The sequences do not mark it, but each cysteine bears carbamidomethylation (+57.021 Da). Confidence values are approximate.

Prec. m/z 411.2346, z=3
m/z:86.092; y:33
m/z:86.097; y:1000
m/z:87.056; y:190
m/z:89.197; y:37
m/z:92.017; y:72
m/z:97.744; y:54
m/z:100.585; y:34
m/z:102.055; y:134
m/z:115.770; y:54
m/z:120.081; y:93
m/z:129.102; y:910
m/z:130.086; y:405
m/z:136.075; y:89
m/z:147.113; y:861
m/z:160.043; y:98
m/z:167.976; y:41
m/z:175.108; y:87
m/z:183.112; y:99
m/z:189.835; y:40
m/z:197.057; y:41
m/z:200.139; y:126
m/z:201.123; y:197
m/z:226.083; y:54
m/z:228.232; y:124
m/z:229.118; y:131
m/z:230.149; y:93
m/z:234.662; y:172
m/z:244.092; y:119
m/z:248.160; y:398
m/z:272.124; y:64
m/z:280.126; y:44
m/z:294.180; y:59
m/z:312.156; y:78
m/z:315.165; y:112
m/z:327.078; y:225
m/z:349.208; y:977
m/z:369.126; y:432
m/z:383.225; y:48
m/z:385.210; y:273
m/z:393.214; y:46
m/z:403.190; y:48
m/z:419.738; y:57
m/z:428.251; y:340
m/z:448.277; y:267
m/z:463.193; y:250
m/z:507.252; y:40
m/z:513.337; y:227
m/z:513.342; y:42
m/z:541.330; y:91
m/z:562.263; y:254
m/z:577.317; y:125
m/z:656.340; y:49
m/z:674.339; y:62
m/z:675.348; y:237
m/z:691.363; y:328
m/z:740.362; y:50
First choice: AKDLLNEVTTK
Probability correct: 0.99
Elemental formula: C53H94N14O19
Calculated mass: 1230.6820 Da
Explained intensity: 69%
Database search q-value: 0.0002
Protein: Outer membrane lipoprotein-sorting protein (SAMN05444388_106153, A0A1M5Q2X5)
Protein positions: 41-51
Observed mass: 1230.682 Da
Stretches of unproven order: A1-K2
Fragment matches:
m/z 86.10: imm. L/I
m/z 349.21: y_3
m/z 129.10: y_1-H2O
m/z 147.11: y_1
m/z 130.09: y_1-NH3
m/z 248.16: y_2
m/z 428.25: b_4
m/z 691.36: y_6
m/z 448.28: y_4
m/z 513.34: a_5
m/z 201.12: internal VT
m/z 87.06: imm. N
m/z 102.06: imm. E
m/z 229.12: internal DL
m/z 200.14: b_2
m/z 577.32: y_5
m/z 244.09: internal NE
m/z 315.17: b_3
m/z 183.11: b_2-NH3
m/z 230.15: y_2-H2O
m/z 541.33: b_5
m/z 175.11: y_3++
m/z 674.34: y_6-NH3
m/z 226.08: internal NE-H2O

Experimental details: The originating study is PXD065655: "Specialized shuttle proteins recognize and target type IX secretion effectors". The sample analysed here came from Flavobacterium johnsoniae. Digestion: trypsin. Source instrument: Q Exactive Plus. Note that fragments of known charge are reported as if singly charged.